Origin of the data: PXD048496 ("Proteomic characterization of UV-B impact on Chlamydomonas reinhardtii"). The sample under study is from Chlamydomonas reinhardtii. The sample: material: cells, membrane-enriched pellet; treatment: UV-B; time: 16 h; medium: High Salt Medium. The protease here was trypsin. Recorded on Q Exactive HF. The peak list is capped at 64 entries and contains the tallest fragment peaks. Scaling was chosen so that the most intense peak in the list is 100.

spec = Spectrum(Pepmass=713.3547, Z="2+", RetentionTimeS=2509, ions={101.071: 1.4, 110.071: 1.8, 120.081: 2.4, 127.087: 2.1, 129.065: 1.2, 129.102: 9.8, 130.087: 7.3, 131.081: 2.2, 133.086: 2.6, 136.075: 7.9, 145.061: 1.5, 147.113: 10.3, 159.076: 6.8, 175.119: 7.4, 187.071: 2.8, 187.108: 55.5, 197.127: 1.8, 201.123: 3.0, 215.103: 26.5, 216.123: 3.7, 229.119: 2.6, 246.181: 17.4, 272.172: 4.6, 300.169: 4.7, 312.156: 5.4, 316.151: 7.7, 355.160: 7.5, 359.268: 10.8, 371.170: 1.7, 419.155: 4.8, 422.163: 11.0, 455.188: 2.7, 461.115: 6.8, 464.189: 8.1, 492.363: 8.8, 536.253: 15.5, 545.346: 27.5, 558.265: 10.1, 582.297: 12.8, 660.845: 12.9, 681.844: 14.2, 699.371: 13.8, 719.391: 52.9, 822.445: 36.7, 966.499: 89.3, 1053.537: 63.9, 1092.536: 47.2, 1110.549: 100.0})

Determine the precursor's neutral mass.
In daltons, 1424.695, from (m/z − 1.00728) × 2.

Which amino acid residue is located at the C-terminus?
K, that is, lysine.

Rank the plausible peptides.
DVTGSGSNYWIVK - 99%

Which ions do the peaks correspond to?
y1-18 129.10
y1-17 130.09
internal TG-28 131.08
immonium Y 136.08
internal GS 145.06
y1 147.11
internal TG 159.08
a2 187.11
internal VT 201.12
b2 215.10
y2 246.18
internal WI 300.17
b3 316.15
b4-18 355.16
y3 359.27
y4 545.35
y6 822.45
y8 966.50
y9 1053.54
y10-18 1092.54
y10 1110.55

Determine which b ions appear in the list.
b2 and b3.

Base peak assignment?
m/z 1110.549 represents y10, namely the last 10 residues (GSGSNYWIVK), charge 1+.